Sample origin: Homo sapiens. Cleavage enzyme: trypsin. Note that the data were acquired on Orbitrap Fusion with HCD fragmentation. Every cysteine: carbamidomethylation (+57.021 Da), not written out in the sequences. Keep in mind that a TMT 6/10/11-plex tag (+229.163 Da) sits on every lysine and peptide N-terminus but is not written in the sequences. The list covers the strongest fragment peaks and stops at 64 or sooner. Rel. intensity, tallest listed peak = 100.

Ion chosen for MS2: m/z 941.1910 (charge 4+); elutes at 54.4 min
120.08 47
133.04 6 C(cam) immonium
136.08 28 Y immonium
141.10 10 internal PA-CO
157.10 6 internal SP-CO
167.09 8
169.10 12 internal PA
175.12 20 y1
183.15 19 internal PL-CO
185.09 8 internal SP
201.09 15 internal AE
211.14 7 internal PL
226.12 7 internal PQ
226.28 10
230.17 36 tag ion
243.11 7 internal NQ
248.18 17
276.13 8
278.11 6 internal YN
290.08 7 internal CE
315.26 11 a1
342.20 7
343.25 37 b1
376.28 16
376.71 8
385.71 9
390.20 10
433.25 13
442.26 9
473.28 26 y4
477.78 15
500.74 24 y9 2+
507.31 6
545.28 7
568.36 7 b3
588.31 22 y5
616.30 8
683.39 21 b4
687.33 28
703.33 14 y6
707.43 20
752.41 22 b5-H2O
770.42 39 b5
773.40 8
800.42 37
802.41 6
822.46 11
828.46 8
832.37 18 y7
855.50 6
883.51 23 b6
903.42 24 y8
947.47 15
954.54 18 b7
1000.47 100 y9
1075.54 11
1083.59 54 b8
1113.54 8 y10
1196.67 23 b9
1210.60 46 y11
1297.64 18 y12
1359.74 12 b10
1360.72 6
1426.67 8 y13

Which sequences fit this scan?
IPQDSIAEIYNQCEEQGMESPLPAEDDNAIR
Estimated confidence: very high, 99%

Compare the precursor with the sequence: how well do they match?
Expected m/z 941.1923; deviation -1.3 ppm.

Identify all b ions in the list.
b1, b3, b4, b5, b6, b7, b8, b9 and b10.

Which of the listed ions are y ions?
y1, y4, y5, y6, y7, y8, y9, y10, y11, y12 and y13.